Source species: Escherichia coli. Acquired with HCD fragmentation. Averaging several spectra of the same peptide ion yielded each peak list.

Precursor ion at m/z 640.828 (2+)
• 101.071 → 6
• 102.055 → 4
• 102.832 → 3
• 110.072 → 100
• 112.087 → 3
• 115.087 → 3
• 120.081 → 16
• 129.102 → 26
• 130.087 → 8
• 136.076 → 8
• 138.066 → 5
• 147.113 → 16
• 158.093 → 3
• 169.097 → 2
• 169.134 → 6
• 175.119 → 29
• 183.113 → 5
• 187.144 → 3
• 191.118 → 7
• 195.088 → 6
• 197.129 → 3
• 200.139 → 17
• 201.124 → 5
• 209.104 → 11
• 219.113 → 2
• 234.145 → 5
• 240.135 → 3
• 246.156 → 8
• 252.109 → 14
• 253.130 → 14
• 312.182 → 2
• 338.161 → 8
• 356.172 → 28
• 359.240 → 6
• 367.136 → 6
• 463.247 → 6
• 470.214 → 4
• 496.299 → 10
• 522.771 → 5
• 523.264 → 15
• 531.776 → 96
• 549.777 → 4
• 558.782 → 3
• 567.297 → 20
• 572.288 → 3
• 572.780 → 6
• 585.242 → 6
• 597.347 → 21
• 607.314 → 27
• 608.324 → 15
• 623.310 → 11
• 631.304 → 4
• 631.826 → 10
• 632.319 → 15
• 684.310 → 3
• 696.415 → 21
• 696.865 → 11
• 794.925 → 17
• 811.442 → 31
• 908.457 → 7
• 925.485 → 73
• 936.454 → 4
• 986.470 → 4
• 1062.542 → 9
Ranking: {"FAHNDVTHLAR": 0.99}
Formula: C56H85N19O16; Matched intensity: 71%; Source protein: 8-amino-7-oxononanoate synthase (bioF, P12998); Location: 150-160; Protein's organism: Escherichia coli; Order not fixed by the main ion series: none
Explained peaks:
  110.072 imm(H)
  112.087 imm(R-NH3)
  120.081 imm(F)
  158.093 y1-NH3
  175.119 y1
  183.113 internal-VT-H2O
  191.118 a2
  201.124 internal-VT
  209.104 internal-AH
  219.113 b2
  246.156 y2
  252.109 internal-HN
  338.161 b3-H2O
  356.172 b3
  359.240 y3
  367.136 internal-HND
  463.247 y8++
  470.214 b4
  496.299 y4
  522.771 y9-H2O++
  523.264 y9-NH3++
  531.776 y9++
  558.782 y10-NH3++
  567.297 y10++
  585.242 b5
  597.347 y5
  631.826 p-H2O++
  632.319 p-NH3++
  684.310 b6
  696.415 y6
  811.442 y7
  908.457 y8-NH3
  925.485 y8
  1062.542 y9